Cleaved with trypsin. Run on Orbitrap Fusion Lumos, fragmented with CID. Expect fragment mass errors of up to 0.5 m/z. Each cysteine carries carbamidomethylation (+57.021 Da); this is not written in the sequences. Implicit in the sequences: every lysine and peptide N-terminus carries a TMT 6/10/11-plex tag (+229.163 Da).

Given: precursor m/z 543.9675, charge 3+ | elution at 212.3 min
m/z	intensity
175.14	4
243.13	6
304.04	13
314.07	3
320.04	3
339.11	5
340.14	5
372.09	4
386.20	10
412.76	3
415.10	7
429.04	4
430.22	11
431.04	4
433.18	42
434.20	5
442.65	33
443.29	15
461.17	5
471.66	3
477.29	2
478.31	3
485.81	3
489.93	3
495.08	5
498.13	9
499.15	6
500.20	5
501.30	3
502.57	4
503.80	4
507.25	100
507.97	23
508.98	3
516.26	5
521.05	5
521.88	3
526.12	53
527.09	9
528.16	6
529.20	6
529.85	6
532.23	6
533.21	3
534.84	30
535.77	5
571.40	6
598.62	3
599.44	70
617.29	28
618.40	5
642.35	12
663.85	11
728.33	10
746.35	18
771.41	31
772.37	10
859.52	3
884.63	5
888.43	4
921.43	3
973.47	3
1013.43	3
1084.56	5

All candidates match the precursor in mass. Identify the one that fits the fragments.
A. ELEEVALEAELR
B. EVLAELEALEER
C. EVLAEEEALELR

B = EVLAELEALEER.

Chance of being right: 0.99
Annotated peaks: 175.14 y1 | 304.04 y2 | 386.20 b5²⁺ | 430.22 a2 or y7²⁺ | 433.18 y3 | 434.20 y3 isotope | 442.65 b6²⁺ | 498.13 b7-H2O²⁺ | 507.25 b7²⁺ | 571.40 b3 | 599.44 b9²⁺ | 617.29 y5 | 618.40 y5 isotope | 642.35 b4 | 663.85 b10²⁺ | 728.33 b11²⁺ or y6-H2O | 746.35 y6 | 771.41 b5 | 772.37 b5 isotope | 859.52 y7 | 884.63 b6 | 1084.56 b8